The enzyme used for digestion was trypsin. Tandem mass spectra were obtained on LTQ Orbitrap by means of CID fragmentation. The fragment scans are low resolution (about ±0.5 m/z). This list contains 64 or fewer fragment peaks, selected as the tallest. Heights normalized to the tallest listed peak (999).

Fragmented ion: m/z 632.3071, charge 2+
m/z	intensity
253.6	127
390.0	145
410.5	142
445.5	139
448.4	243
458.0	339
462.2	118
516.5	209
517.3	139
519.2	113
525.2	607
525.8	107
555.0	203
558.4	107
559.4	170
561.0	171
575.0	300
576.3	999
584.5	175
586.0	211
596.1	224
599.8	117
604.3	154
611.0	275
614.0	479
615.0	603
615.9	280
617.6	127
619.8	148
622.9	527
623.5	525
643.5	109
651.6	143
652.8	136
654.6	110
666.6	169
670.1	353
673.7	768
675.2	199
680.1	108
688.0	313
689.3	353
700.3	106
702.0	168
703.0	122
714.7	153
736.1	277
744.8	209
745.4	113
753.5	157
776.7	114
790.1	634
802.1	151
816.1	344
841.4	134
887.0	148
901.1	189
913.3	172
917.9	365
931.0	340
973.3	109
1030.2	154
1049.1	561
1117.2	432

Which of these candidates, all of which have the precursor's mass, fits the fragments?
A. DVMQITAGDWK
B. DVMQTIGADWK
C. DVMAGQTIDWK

Answer: B

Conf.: 99%
Identified fragments:
- 519.2: y4
- 525.2: y9 2+
- 575.0: b5
- 622.9: p-H2O 2+
- 670.1: b6-H2O
- 688.0: b6
- 689.3: y6
- 790.1: y7
- 816.1: b8
- 901.1: y8-NH3
- 931.0: b9
- 1049.1: y9
- 1117.2: b10